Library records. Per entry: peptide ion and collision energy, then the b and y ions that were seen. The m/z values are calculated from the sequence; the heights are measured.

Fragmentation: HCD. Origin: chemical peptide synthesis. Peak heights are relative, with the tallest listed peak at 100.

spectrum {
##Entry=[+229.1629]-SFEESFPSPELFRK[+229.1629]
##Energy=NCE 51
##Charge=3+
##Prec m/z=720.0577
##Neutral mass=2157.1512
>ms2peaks
722.3558 <100> b4
593.3132 <99> b3
809.3879 <65> b5
317.2022 <60> b1
464.2707 <50> b2
376.2757 <49> y1
1202.7095 <17> y8
956.4563 <11> b6
792.5293 <9> y4
1105.6567 <8> y7
1018.6247 <7> y6
532.3768 <5> y2
553.3320 <4> y7^2
679.4453 <4> y3
396.7683 <3> y4^2
509.8160 <3> y6^2
}

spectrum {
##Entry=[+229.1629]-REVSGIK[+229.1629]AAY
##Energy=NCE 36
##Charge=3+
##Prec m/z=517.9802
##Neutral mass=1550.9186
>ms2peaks
614.8925 <100> b7^2
681.4133 <79> y4
182.0812 <71> y1
650.4111 <67> b8^2
685.9296 <38> b9^2
871.5199 <34> b6
379.7216 <33> b5^2
253.1183 <29> y2
758.4358 <29> b5
258.1606 <28> b2^2
386.2713 <26> b1
436.2636 <22> b6^2
851.5188 <21> y6
938.5508 <19> y7
351.2108 <16> b4^2
614.3823 <16> b3
1037.6193 <14> y8
193.6393 <10> b1^2
307.6948 <10> b3^2
794.4974 <9> y5
515.3139 <7> b2
701.4144 <7> b4
1166.6619 <7> y9
324.1554 <2> y3
}

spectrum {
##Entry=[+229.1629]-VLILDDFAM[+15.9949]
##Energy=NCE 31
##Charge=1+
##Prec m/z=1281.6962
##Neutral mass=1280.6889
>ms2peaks
555.4067 <100> b3
898.5447 <97> b6
442.3227 <92> b2
783.5178 <65> b5
329.2386 <51> b1
668.4908 <44> b4
1045.6132 <41> b7
1116.6503 <32> b8
237.0903 <4> y2
166.0532 <2> y1
384.1588 <2> y3
727.2967 <1> y6
}

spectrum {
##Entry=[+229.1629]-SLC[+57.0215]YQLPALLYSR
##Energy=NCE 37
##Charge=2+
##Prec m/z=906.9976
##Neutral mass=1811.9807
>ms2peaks
317.2022 <100> b1
881.4388 <98> b5
175.1190 <86> y1
819.4723 <80> y7
590.3170 <65> b3
994.5229 <64> b6
430.2863 <49> b2
753.3802 <32> b4
932.5564 <26> y8
425.2143 <21> y3
262.1510 <16> y2
1060.6150 <16> y9
1223.6783 <15> y10
538.2984 <14> y4
1162.6128 <14> b8
1383.7090 <14> y11
651.3824 <8> y5
722.4196 <7> y6
1275.6969 <7> b9
1496.7930 <6> y12
}

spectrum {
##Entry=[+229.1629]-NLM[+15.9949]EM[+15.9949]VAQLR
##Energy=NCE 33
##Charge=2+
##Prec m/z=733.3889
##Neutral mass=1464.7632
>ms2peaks
175.1190 <100> y1
344.2131 <100> b1
457.2972 <67> b2
}

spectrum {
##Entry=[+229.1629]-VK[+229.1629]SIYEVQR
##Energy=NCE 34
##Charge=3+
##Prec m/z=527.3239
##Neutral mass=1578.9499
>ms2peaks
589.8629 <100> b6^2
175.1190 <54> y1
443.8099 <36> b4^2
525.3416 <34> b5^2
639.3971 <33> b7^2
402.2459 <24> y3
703.4264 <21> b8^2
626.3666 <19> y8^2
387.2679 <16> b3^2
694.3519 <13> y5
343.7519 <11> b2^2
329.2386 <10> b1
531.2885 <4> y4
894.4680 <4> y7
303.1775 <3> y2
807.4359 <2> y6
1178.7185 <1> b6
1251.7258 <1> y8
}

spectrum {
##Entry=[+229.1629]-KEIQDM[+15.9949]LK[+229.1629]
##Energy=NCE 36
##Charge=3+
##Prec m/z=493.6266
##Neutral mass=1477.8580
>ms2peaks
487.3078 <100> b2
376.2757 <68> y1
489.3598 <40> y2
600.3918 <35> b3
751.4221 <13> y4
636.3952 <8> y3
728.4504 <8> b4
843.4774 <7> b5
422.2423 <3> b5^2
244.1575 <2> b2^2
318.7012 <2> y3^2
364.7289 <2> b4^2
300.6996 <1> b3^2
879.4807 <1> y5
}

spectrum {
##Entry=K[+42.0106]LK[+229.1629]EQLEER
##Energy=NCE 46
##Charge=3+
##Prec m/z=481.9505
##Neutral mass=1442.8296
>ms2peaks
175.1190 <100> y1
304.1616 <72> y2
546.2882 <27> y4
433.2041 <20> y3
321.2310 <14> b3^2
284.1969 <8> b2
580.8273 <8> y7^2
674.3468 <8> y5
803.3893 <7> y6
637.3693 <3> y8^2
641.4548 <3> b3
}

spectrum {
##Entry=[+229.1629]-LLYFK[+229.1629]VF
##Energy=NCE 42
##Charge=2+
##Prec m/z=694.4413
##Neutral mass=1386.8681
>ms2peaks
343.2543 <100> b1
456.3383 <66> b2
619.4017 <54> b3
622.4125 <26> y3
562.3676 <25> b5^2
769.4810 <22> y4
766.4701 <19> b4
932.5443 <18> y5
1045.6284 <17> y6
611.9019 <6> b6^2
}

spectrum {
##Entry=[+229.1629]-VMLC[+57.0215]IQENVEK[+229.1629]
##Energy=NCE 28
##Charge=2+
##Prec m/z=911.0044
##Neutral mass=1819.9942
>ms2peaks
329.2386 <100> b1
376.2757 <86> y1
460.2791 <72> b2
573.3632 <52> b3
505.3183 <46> y2
733.3938 <37> b4
975.5308 <34> y6
847.4723 <33> y5
718.4297 <31> y4
846.4779 <28> b5
974.5364 <17> b6
1248.6455 <16> y8
604.3867 <15> y3
1088.6149 <11> y7
1103.5791 <11> b7
1361.7296 <8> y9
1492.7701 <8> y10
1217.6219 <6> b8
1316.6904 <5> b9
1445.7330 <4> b10
746.8887 <1> y10^2
}

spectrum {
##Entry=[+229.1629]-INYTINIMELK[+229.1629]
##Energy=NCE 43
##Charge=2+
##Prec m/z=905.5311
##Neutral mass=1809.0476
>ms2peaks
457.2972 <100> b2
343.2543 <79> b1
376.2757 <77> y1
721.4082 <68> b4
948.5352 <62> b6
489.3598 <55> y2
620.3605 <50> b3
749.4429 <38> y4
834.4922 <30> b5
618.4024 <29> y3
976.5699 <19> y6
677.3861 <17> y9^2
1061.6193 <13> b7
862.5269 <11> y5
1089.6539 <8> y7
1321.7024 <8> b9
1190.7017 <5> y8
1192.6598 <4> b8
}

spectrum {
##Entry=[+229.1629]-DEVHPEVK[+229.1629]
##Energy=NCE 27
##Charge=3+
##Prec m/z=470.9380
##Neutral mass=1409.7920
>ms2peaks
351.2234 <100> y4^2
710.3671 <40> b4
701.4395 <27> y4
573.3082 <26> b3
475.3441 <25> y2
355.6872 <20> b4^2
474.2397 <15> b2
376.2757 <13> y1
468.7349 <12> b6^2
604.3867 <10> y3
469.2870 <7> y6^2
345.1971 <3> b1
419.7528 <3> y5^2
518.2690 <3> b7^2
404.2136 <2> b5^2
}

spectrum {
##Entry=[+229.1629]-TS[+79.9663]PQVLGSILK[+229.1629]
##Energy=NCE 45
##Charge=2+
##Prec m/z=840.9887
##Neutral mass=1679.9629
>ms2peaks
376.2757 <100> y1
489.3598 <57> y2
331.2179 <47> b1
746.4974 <35> y5
859.5814 <23> y6
602.4438 <17> y3
689.4759 <16> y4
958.6498 <10> y7
498.2162 <9> b2
1183.7612 <8> y9
723.3276 <5> b4
592.3842 <2> y9^2
822.3960 <2> b5
1086.7084 <2> y8
}

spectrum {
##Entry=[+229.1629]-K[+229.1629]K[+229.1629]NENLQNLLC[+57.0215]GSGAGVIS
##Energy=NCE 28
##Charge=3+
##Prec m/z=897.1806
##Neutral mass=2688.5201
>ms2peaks
1186.6698 <100> b16^2
942.0877 <90> b10^2
1236.2040 <68> b17^2
885.5457 <61> b9^2
219.1339 <48> y2
1022.1030 <29> b11^2
1158.1591 <29> b15^2
829.0037 <26> b8^2
1094.1298 <23> b13^2
771.9822 <19> b7^2
1122.6405 <19> b14^2
1050.6138 <16> b12^2
707.9529 <10> b6^2
651.4109 <6> b5^2
807.3665 <6> y9
594.3894 <3> b4^2
647.3359 <3> y8
}